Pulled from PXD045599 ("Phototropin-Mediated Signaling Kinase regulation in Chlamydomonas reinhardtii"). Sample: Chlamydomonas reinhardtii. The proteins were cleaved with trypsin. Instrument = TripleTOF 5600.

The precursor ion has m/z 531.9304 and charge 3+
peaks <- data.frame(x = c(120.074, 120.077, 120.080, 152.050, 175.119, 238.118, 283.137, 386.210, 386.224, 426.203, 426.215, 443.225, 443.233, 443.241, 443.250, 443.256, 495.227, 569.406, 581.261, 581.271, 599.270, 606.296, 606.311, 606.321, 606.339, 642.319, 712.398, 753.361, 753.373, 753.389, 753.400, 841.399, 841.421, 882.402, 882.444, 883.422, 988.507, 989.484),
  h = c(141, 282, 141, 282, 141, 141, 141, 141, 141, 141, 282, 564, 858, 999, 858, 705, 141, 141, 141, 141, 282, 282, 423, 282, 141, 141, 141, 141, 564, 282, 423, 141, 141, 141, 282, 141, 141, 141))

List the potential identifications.
QAPASSGIEFYGPNR
Estimated probability: 99%

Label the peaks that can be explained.
120.080 -> imm(F), 175.119 -> y1, 386.210 -> y3, 426.215 -> y4-NH3, 443.233 -> y4, 581.271 -> b7-H2O, 599.270 -> b7, 606.296 -> y5, 753.373 -> y6, 841.399 -> b9, 882.402 -> y7

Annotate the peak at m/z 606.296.
m/z 606.296 is labelled y5, which refers to the last 5 residues (YGPNR), charge 1+.

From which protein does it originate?
Chlorophyll a-b binding protein, chloroplastic (LhcII-1.3, Q93WL4), residues 31 to 45.

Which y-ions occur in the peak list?
y1, y3, y4, y5, y6 and y7.

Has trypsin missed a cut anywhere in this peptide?
No missed sites.